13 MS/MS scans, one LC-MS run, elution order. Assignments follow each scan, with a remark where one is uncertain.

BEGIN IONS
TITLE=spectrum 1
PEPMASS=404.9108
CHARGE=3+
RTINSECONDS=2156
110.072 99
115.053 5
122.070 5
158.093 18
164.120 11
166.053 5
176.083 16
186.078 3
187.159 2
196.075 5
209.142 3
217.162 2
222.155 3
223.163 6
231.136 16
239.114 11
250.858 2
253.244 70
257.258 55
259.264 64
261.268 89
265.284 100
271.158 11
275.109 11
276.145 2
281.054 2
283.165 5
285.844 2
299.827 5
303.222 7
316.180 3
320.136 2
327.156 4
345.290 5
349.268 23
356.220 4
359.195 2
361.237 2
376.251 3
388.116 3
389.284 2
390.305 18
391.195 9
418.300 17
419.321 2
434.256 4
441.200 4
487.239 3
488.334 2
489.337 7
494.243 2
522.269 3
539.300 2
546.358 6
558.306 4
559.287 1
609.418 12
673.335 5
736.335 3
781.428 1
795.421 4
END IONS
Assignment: no confident match

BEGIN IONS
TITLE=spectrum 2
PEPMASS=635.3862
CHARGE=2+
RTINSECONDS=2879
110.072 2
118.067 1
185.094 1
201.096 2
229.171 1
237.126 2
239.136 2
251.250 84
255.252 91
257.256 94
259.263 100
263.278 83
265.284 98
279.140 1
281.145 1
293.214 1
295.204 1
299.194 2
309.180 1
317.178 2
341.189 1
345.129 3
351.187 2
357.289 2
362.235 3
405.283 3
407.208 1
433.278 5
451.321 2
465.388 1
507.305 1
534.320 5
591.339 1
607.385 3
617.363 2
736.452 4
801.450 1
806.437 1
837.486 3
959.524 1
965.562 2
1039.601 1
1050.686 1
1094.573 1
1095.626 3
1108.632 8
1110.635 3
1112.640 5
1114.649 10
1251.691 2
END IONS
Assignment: none found

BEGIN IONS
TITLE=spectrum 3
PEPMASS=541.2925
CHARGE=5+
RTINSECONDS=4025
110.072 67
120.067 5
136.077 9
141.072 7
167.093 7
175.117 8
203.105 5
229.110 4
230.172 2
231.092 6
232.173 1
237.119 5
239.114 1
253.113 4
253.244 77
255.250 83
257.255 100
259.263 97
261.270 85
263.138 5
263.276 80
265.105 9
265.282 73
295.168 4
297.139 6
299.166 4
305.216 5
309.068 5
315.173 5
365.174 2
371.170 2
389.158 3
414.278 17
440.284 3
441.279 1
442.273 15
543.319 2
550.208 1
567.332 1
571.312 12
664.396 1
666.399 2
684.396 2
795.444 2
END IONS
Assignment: unknown

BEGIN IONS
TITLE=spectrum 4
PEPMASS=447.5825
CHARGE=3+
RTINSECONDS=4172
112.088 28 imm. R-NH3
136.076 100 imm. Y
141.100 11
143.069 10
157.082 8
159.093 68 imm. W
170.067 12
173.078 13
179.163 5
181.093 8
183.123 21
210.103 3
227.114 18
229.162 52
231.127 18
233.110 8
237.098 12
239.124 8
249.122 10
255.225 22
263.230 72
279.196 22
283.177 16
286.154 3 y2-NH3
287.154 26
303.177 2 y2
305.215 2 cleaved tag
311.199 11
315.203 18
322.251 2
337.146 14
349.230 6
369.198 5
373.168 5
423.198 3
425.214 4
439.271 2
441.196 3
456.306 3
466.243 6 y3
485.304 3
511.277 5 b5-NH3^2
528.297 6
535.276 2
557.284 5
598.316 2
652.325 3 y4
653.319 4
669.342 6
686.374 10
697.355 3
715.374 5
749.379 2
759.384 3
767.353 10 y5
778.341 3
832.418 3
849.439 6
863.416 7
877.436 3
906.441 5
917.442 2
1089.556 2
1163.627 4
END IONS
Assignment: [+304.2071]-IRDWYQR
Conf.: possible

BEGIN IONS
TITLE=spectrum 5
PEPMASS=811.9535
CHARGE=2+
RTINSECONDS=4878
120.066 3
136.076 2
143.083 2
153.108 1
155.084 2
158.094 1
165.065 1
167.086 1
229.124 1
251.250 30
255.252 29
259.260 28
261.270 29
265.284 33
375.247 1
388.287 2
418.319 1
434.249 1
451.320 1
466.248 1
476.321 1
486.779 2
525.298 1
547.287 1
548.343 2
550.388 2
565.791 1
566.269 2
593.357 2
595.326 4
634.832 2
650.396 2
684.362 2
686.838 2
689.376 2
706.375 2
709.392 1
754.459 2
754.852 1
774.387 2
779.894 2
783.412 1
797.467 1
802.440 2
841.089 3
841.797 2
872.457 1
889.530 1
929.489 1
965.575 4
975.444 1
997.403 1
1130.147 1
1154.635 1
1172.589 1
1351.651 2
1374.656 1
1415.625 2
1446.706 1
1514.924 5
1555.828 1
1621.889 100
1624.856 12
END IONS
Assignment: no confident match

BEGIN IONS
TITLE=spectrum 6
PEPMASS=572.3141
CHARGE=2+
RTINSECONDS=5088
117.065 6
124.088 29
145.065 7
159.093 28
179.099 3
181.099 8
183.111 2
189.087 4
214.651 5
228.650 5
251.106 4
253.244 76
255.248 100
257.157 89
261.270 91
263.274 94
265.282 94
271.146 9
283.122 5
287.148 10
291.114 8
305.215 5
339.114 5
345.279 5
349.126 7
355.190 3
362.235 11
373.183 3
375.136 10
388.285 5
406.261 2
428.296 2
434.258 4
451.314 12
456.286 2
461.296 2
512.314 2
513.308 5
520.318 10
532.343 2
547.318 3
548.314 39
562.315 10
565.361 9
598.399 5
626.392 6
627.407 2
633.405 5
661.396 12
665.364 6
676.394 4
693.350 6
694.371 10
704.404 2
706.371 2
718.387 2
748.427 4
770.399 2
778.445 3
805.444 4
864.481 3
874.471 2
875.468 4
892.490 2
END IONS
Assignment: not identified

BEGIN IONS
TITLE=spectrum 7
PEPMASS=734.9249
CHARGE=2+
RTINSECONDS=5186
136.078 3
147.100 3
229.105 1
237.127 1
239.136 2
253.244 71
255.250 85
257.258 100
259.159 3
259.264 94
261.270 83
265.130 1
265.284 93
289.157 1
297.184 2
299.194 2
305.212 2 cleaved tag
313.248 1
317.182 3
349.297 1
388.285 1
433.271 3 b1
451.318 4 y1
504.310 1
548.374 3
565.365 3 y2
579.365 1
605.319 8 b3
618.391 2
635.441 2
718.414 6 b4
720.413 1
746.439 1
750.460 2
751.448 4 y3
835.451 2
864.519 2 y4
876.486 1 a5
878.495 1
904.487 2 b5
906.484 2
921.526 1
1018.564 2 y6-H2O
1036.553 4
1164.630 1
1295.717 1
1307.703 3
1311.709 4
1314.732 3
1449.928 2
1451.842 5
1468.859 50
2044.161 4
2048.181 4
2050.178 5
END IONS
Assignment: [+304.2071]-QGDIWNK[+304.2071]
Conf.: likely

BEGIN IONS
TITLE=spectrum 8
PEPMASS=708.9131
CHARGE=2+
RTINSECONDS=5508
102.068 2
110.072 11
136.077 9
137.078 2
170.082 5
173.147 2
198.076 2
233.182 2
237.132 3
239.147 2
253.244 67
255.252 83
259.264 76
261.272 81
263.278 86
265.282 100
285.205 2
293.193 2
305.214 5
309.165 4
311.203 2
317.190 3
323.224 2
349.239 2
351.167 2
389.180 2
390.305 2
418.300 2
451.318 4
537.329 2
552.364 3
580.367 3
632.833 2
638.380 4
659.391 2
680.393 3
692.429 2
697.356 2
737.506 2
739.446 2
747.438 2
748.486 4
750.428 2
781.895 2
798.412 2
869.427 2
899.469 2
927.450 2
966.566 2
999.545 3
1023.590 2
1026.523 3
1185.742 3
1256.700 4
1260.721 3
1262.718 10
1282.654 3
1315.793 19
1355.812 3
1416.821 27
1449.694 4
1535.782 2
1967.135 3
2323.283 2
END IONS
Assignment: no peptide assigned

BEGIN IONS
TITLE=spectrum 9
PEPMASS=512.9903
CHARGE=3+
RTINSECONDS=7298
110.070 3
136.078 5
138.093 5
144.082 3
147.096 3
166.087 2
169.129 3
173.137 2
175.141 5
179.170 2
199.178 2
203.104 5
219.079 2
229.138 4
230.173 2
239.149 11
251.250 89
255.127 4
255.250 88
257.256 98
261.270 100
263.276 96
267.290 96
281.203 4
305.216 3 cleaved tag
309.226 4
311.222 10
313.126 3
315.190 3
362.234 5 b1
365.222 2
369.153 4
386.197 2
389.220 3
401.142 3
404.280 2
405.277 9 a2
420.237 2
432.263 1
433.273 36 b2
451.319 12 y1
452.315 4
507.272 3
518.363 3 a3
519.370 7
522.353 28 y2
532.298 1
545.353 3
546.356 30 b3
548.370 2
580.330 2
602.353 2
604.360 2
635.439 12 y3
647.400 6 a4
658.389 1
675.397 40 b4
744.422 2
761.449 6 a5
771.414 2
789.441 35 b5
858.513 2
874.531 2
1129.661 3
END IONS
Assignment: [+304.2071]-GAIENLLAK[+304.2071]
Conf.: confident
Modifications: a TMTpro tag on the N-terminus and a TMTpro tag on K9
Molecular formula: C57[13C]14H123N13[15N]4O19
Precursor mass error: -2.7 ppm
Bonds covered: 8 of 8

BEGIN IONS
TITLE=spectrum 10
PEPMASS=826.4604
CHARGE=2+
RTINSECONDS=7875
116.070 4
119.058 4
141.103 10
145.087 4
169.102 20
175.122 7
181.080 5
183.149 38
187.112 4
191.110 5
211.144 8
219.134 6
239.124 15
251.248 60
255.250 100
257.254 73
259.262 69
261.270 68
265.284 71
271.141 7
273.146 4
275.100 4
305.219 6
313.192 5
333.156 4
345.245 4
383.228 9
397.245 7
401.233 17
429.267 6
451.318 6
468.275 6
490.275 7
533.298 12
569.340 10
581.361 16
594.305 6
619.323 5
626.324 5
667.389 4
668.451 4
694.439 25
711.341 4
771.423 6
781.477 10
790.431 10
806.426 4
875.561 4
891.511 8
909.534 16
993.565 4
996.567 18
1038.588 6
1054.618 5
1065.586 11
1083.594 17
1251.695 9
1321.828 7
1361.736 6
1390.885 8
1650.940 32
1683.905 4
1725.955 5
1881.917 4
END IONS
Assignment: no reliable match

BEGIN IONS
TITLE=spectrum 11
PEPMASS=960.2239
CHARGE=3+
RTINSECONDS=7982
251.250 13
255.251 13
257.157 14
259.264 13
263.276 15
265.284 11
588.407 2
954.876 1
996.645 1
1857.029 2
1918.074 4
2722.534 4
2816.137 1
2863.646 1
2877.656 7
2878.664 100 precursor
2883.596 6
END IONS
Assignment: [+304.2071]-GQNALVELQTQRPVALELYK[+304.2071]
Conf.: possible

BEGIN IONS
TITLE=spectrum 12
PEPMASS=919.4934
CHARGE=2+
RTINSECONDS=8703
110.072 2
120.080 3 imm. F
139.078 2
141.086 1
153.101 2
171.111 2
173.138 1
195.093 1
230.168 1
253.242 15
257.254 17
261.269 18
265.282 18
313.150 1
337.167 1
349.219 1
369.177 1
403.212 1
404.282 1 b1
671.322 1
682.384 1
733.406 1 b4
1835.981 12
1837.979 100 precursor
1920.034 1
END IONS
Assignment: [+304.2071]-VVDDLNPMLNFTR
Conf.: possible

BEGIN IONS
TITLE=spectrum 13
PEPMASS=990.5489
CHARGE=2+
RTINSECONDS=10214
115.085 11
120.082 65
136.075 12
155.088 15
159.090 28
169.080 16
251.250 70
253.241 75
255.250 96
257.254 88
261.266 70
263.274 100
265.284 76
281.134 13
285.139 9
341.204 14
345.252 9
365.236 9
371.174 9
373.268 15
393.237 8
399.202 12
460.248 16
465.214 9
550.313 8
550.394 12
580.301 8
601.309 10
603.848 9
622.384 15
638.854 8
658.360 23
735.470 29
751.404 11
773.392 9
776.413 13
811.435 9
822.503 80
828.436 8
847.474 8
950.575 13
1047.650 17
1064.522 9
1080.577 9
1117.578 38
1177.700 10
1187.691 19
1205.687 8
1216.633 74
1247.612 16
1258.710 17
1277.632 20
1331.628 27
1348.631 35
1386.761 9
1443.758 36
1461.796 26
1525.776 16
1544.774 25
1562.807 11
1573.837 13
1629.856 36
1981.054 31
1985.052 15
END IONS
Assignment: none found

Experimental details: Material from Cricetulus griseus was analysed. Sample conditions: run type: fraction series; strain: CHO-K1 GS; material: cells; extract: tryptic peptides, high pH reversed-phase fraction; fraction: fraction 3. Proteins were subjected to digestion with trypsin. Mass spectrometer used: timsTOF Pro.